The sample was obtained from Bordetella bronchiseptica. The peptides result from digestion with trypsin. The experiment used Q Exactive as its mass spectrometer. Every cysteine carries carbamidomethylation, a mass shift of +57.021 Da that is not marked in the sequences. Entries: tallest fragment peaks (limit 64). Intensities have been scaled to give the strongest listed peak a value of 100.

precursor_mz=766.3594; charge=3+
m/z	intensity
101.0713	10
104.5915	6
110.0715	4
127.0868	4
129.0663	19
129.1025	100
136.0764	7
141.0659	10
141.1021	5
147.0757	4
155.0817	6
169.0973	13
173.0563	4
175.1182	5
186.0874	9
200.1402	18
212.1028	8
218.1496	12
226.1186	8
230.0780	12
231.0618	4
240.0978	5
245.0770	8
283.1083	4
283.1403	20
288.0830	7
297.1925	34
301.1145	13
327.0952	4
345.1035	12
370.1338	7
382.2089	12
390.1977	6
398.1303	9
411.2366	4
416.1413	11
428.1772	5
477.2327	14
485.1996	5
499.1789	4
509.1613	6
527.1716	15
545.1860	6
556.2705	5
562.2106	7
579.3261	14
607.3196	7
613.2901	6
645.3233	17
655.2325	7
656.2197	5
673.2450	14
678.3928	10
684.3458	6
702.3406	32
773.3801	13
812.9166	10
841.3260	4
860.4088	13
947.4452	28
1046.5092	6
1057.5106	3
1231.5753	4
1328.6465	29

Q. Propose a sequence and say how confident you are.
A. AGGDDEQPAKPGGAVSSAGPASGDKA (99%)

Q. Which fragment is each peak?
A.
297.1925 internal-PAK
702.3406 y8
1328.6465 y16
947.4452 y11
283.1403 internal-PGGA
129.0663 b2
200.1402 y2-H2O
645.3233 y7
527.1716 b6-H2O
477.2327 y5
673.2450 b7
860.4088 y10
169.0973 internal-PA
773.3801 y9
301.1145 b4
230.0780 internal-GGD
218.1496 y2
382.2089 internal-PGGAV
345.1035 internal-GGDD
416.1413 b5
101.0713 a2
812.9166 y19^2+
186.0874 b3
398.1303 b5-H2O
212.1028 internal-PGG
226.1186 internal-QP
245.0770 internal-DE
655.2325 b7-H2O
288.0830 internal-GDD
390.1977 y4
1046.5092 y12
545.1860 b6
155.0817 internal-PG
656.2197 b7-NH3
556.2705 internal-PASGDK
141.1021 internal-PA-CO
428.1772 internal-PASGD
173.0563 internal-GD
283.1083 b4-H2O
1231.5753 y15
841.3260 b9
231.0618 internal-DD
127.0868 internal-PG-CO

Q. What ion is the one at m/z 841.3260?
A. Ion b9 is the peak at m/z 841.3260: the first 9 residues (AGGDDEQPA), charge 1+.

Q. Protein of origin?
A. Exported protein (BB2088, A0A0H3LMH0), residues 506 to 531.

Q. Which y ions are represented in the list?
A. y2, y4, y5, y7, y8, y9, y10, y11, y12, y15, y16 and y19.

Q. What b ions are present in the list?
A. b2, b3, b4, b5, b6, b7 and b9.